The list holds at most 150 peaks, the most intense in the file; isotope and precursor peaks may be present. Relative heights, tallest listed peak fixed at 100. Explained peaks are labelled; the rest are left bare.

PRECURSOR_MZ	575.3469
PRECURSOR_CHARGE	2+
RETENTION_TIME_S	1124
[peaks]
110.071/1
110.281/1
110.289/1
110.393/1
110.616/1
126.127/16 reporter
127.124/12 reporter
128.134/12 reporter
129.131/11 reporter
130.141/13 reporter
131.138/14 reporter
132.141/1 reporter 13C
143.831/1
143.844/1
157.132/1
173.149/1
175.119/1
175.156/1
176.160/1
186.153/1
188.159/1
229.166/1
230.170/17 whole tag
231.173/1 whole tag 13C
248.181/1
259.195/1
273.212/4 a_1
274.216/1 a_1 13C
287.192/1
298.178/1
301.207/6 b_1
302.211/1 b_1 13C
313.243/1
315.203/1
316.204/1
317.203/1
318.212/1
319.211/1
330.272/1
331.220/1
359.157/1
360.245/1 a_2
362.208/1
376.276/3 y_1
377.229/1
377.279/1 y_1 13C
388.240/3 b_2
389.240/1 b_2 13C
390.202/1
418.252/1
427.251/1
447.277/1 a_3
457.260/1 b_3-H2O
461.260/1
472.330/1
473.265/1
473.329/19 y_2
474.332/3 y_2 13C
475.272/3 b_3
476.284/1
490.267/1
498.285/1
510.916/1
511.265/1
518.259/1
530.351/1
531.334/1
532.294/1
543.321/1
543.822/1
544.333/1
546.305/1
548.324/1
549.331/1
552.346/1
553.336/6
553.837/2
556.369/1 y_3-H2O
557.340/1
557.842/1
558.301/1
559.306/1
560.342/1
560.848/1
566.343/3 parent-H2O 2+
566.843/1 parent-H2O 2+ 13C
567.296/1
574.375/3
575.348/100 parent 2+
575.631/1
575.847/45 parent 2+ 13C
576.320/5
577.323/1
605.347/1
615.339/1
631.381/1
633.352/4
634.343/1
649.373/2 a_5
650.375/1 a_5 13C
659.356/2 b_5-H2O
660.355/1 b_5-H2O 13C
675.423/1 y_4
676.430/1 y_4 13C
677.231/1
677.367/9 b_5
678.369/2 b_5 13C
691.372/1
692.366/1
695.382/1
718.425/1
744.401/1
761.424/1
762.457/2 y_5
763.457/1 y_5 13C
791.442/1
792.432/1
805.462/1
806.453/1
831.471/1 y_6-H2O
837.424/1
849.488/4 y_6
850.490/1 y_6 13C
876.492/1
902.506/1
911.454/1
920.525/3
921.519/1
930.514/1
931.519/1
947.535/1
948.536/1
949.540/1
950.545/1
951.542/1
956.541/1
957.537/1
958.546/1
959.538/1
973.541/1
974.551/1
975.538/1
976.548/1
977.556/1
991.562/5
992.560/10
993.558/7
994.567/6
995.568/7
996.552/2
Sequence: [TMT6plex]-ASSTTPK[TMT6plex] (0.80)

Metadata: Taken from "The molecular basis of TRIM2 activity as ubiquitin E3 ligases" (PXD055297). The study's record names Homo sapiens and Mus musculus. Sample details: method: TMT isobaric labelling, high pH reversed-phase fractionation, nanoLC-MS/MS DDA; fraction: fraction 10. The proteins underwent trypsin digestion. The data were collected using HCD fragmentation.